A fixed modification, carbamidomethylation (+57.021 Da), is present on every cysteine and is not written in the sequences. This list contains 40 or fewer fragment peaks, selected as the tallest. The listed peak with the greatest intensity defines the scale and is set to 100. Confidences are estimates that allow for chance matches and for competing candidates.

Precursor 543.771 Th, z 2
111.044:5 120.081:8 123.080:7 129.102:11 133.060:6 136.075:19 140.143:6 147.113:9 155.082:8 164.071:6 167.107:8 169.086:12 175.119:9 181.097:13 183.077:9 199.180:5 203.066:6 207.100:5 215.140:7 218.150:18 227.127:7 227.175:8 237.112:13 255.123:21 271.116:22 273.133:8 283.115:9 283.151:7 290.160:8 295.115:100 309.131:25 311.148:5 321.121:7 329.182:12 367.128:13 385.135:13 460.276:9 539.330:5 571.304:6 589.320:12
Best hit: (pyro)-QASDIEIEAK [99%]
Modifications: cyclisation to pyroglutamate on the N-terminus | Formula: C46H75N11O19 | Theoretical neutral mass: 1085.5241 Da | Share of listed intensity explained: 25% | Protein match: ATP-dependent Clp protease proteolytic subunit 3 (clpP3, Q9L4P3) | Position in protein: 136-145 | Protein's organism: Synechococcus elongatus | Residues the ladder does not order: Q1-A2, S3-D4, I7-E8
Assignments: 147.113 (y1); 218.150 (y2); 460.276 (y4); 589.320 (y5); 183.077 (b2); 385.135 (b4); 129.102 (y1-H2O); 329.182 (y3-H2O); 571.304 (y5-H2O); 367.128 (b4-H2O); 155.082 (a2)

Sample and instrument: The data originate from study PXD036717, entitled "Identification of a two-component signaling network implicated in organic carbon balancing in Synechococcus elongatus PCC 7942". Source species: Synechococcus elongatus PCC 7942 = FACHB-805. Recorded for this sample: strain: PCC 7942; material: cells; genotype: sucrose export strain (CscB-SPS); extract: streptavidin-enriched biotinylated proteins; comparison: ManS-APEX2 bait versus parent strain without fusion. The peptides come from proteins digested with trypsin. Instrument of acquisition: Q Exactive. Processing: isotope clusters collapsed and converted to charge 1; other peaks left as measured.